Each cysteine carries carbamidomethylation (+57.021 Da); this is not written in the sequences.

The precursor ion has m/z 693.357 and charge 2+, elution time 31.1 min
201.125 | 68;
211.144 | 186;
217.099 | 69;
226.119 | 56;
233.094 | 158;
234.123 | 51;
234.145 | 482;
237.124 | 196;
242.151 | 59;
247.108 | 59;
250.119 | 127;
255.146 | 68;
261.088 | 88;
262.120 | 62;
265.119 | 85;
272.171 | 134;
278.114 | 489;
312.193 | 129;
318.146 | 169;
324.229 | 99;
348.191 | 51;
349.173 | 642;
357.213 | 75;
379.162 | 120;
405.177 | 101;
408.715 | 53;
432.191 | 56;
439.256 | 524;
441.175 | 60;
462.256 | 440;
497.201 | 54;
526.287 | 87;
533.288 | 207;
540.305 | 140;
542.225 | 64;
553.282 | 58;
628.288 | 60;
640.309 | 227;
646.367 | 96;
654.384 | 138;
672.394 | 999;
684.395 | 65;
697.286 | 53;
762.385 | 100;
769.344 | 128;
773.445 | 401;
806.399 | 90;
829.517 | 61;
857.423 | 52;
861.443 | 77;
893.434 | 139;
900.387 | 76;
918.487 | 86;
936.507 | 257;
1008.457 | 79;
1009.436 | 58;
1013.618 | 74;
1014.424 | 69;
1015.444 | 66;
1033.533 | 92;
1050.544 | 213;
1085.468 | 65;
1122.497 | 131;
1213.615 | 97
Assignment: ATYNYTPIIN(deam)SK
ID confidence: 0.99
Modified residues: deamidation on N10 | Calculated monoisotopic mass: 1384.6874 Da | Bonds covered: 8 of 11 | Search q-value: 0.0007 | Organism: Galleria mellonella | Precursor neutral mass: 1384.699 Da
Assigned peaks:
201.125 | 68 none;
211.144 | 186 internal PI;
217.099 | 69 none;
226.119 | 56 none;
233.094 | 158 none;
234.123 | 51 none;
234.145 | 482 y2;
237.124 | 196 internal TY-CO;
242.151 | 59 none;
247.108 | 59 internal TY-H2O;
250.119 | 127 internal YN-CO;
255.146 | 68 none;
261.088 | 88 none;
262.120 | 62 none;
265.119 | 85 internal TY;
272.171 | 134 none;
278.114 | 489 internal YN;
312.193 | 129 internal TPI;
318.146 | 169 b3-H2O;
324.229 | 99 internal PII;
348.191 | 51 none;
349.173 | 642 y3;
357.213 | 75 none;
379.162 | 120 internal TYN;
405.177 | 101 none;
408.715 | 53 none;
432.191 | 56 b4-H2O;
439.256 | 524 internal PIIN(deam);
441.175 | 60 internal YNY;
462.256 | 440 y4;
497.201 | 54 none;
526.287 | 87 internal PIIN(deam)S;
533.288 | 207 none;
540.305 | 140 none;
542.225 | 64 internal TYNY;
553.282 | 58 none;
628.288 | 60 none;
640.309 | 227 none;
646.367 | 96 none;
654.384 | 138 y6-H2O;
672.394 | 999 y6;
684.395 | 65 none;
697.286 | 53 b6-NH3;
762.385 | 100 none;
769.344 | 128 none;
773.445 | 401 y7;
806.399 | 90 none;
829.517 | 61 none;
857.423 | 52 none;
861.443 | 77 none;
893.434 | 139 none;
900.387 | 76 none;
918.487 | 86 y8-H2O;
936.507 | 257 y8;
1008.457 | 79 none;
1009.436 | 58 none;
1013.618 | 74 none;
1014.424 | 69 none;
1015.444 | 66 none;
1033.533 | 92 none;
1050.544 | 213 y9;
1085.468 | 65 none;
1122.497 | 131 none;
1213.615 | 97 y10

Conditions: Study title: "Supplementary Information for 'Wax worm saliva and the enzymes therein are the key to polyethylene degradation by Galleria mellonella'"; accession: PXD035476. Material from Galleria mellonella was analysed. The study asks whether wax worm (Galleria mellonella larva) saliva and its enzymes oxidize and depolymerize polyethylene. Saliva proteins were profiled by shotgun proteomics, and fractions from size exclusion and ion exchange chromatography were analysed to narrow down candidate oxidases. The peptides result from digestion with trypsin. What were the spectra measured on? Q Exactive HF.